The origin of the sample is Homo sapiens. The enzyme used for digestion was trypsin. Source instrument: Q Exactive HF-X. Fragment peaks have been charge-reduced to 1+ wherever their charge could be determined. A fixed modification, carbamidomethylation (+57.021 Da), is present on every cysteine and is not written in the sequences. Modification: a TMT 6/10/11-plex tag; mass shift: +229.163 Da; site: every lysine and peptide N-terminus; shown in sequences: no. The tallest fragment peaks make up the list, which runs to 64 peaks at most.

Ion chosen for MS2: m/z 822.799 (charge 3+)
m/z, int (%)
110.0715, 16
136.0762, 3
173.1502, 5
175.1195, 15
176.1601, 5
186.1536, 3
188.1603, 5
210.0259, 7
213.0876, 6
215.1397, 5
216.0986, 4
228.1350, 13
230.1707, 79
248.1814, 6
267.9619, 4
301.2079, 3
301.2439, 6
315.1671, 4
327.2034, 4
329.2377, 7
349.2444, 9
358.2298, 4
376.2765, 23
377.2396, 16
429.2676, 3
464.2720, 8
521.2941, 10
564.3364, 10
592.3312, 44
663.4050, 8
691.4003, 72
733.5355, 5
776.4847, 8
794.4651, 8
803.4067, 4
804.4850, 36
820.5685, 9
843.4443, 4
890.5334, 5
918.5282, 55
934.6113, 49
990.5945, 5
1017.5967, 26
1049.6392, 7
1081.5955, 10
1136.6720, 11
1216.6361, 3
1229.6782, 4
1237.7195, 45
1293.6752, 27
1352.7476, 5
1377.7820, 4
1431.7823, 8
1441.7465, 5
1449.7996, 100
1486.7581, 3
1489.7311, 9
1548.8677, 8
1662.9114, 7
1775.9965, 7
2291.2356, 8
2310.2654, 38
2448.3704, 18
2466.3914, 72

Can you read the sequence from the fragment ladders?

The neutral mass of the precursor (m/z 822.799, 3+) is 2465.375 Da.

y series, C-terminal residue first, counted from water plus a proton (19.018):
y1 376.2765: +357.2587 = K(+229.16)
y2 733.5355: +357.2590 = K(+229.16)
y3 820.5685: +87.0330 = S
y4 934.6113: +114.0428 = N
y5 1049.6392: +115.0279 = D
y6 1136.6720: +87.0328 = S
y7 1237.7195: +101.0475 = T
y8 1352.7476: +115.0281 = D
y9 1449.7996: +97.0520 = P
y10 1548.8677: +99.0681 = V
y11 1662.9114: +114.0437 = N
y12 1775.9965: +113.0851 = L/I
Subtracting the last y ion from MH+: 690.39 = a gap that this step does not resolve

b series, read from the N-terminus, beginning at a proton (1.007):
b1 377.2396: +376.2323 = F with the terminal +229.16
b2 464.2720: +87.0324 = S
b3 521.2941: +57.0221 = G
b4 592.3312: +71.0371 = A
b5 691.4003: +99.0691 = V
b6 804.4850: +113.0847 = L/I
b7 918.5282: +114.0432 = N
b8 1017.5967: +99.0685 = V
b10 1229.6782: +212.0815 = a mass that would fit D + P

It matches FSGAVLNVPDTSDNSKK, which is 2465.373 Da by calculation. The masses do not tell L from I, so that choice is not read from the ladders.

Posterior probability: 0.99
Fragment annotation:
* 1449.7996 = y9
* 230.1707 = cleaved tag
* 691.4003 = b5
* 2466.3914 = prec
* 918.5282 = b7
* 934.6113 = y4
* 1237.7195 = y7
* 592.3312 = b4
* 804.4850 = b6
* 1017.5967 = b8
* 376.2765 = y1
* 377.2396 = b1
* 228.1350 = internal-LN
* 1136.6720 = y6
* 521.2941 = b3
* 564.3364 = a4
* 820.5685 = y3
* 349.2444 = a1
* 464.2720 = b2
* 1431.7823 = y9-H2O
* 663.4050 = a5
* 1548.8677 = y10
* 776.4847 = a6
* 1662.9114 = y11
* 1049.6392 = y5
* 1775.9965 = y12
* 213.0876 = internal-PD
* 1352.7476 = y8
* 890.5334 = a7
* 733.5355 = y2
* 315.1671 = internal-SGAV
* 1229.6782 = b10
* 216.0986 = internal-SGA
* 327.2034 = internal-VLN